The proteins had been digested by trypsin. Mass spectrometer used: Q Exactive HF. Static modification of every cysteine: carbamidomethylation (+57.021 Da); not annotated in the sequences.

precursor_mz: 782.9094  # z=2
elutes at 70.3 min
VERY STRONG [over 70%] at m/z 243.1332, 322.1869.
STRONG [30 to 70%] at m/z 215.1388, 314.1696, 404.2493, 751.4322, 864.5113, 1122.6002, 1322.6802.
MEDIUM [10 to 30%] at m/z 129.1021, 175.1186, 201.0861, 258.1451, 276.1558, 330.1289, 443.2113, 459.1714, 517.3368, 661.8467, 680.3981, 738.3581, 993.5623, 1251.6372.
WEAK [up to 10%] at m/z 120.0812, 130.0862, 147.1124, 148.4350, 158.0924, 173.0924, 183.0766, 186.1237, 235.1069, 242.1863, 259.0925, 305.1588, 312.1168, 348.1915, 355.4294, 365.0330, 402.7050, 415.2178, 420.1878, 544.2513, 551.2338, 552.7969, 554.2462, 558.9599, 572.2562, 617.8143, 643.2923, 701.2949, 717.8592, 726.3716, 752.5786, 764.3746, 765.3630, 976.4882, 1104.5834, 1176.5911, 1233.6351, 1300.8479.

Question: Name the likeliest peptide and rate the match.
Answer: LEAEEEIAYIKEK (near certain, 99%)

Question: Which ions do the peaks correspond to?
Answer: y(1) at 147.1124 | y(2) at 276.1558 | y(3) at 404.2493 | y(4) at 517.3368 | y(5) at 680.3981 | y(6) at 751.4322 | y(7) at 864.5113 | y(8) at 993.5623 | y(9) at 1122.6002 | y(10) at 1251.6372 | y(11) at 1322.6802 | y(11) 2+ at 661.8467 | y(12) 2+ at 726.3716 | b(2) at 243.1332 | b(3) at 314.1696 | b(4) at 443.2113 | b(5) at 572.2562 | b(6) at 701.2949 | y(1)-H2O at 129.1021 | y(1)-NH3 at 130.0862 | y(2)-H2O at 258.1451 | y(9)-H2O at 1104.5834 | y(9)-H2O 2+ at 552.7969 | y(10)-H2O at 1233.6351 | y(10)-NH3 2+ at 617.8143 | y(12)-NH3 2+ at 717.8592 | b(5)-H2O at 554.2462 | a(2) at 215.1388 | a(4) at 415.2178 | int EA-CO at 173.0924 | int EA-H2O at 183.0766 | int EA at 201.0861 | int AY at 235.1069 | int IK at 242.1863 | int EE at 259.0925 | int EAE-H2O at 312.1168 | int EAE at 330.1289 | int IAY at 348.1915 | int EAEE at 459.1714